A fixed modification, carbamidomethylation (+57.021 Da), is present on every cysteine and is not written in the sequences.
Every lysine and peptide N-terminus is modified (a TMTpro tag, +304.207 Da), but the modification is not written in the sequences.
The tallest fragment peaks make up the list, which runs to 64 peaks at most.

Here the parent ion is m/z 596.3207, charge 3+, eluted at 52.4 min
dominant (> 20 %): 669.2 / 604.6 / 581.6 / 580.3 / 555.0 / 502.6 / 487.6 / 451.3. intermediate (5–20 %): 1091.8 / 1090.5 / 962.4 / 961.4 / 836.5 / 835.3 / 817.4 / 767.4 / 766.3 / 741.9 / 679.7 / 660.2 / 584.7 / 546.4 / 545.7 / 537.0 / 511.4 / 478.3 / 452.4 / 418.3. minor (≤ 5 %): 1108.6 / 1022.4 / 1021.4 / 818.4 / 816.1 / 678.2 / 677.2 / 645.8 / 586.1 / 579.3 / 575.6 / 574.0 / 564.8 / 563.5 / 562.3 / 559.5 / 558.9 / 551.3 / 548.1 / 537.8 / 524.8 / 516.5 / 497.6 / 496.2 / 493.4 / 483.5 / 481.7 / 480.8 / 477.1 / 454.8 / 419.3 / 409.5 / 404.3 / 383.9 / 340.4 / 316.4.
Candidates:
#1 NEEGTWSVEK (99%)
PTMs: only the fixed ones
Chemical formula: C66[13C]14H125N15[15N]4O26
Precursor error: +0.5 ppm
Matched intensity: 52%
Bond coverage: 6 of 9
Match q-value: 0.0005
Protein match: Selenium-binding protein 2 (Selenbp2, Q63836)
Position in protein: 280-289
Protein's organism: Mus musculus
Neutral mass: 1785.940 Da
Assignments: {"451.3": "y1 +K", "580.3": "y2 +E", "677.2": "b3 +NEE", "835.3": "b5 +GT", "418.3": "b5^2+", "1021.4": "b6 +W", "511.4": "b6^2+", "1108.6": "b7 +S", "555.0": "b7^2+", "604.6": "b8^2+ +V", "669.2": "b9^2+ +E", "817.4": "b5-18", "1090.5": "b7-18", "545.7": "b7-18^2+", "452.4": "y1 iso1", "1022.4": "b6 iso1"}

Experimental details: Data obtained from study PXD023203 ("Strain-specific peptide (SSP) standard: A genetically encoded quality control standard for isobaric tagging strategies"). Sample: Mus musculus. Mouse liver proteins digested with trypsin, peptides labelled with TMTpro 16-plex, pooled 1:1 across channels, C18 SPE; Orbitrap Eclipse LC-MS with hrMS2, SPS-MS3 or RTS-MS3 acquisition, with or without FAIMS. Conditions of this sample: material: liver; mixed channels: liver from 8 mouse strains (129S1/SvImJ, A/J, C57BL/6J, CAST/EiJ, NOD/ShiLtJ, NZO/HlLtJ, PWK/PhJ, WSB/EiJ). Peptides were produced with trypsin as the protease. Instrument: Orbitrap Eclipse; fragmentation: CID. The fragment scans are low resolution (about ±0.5 m/z).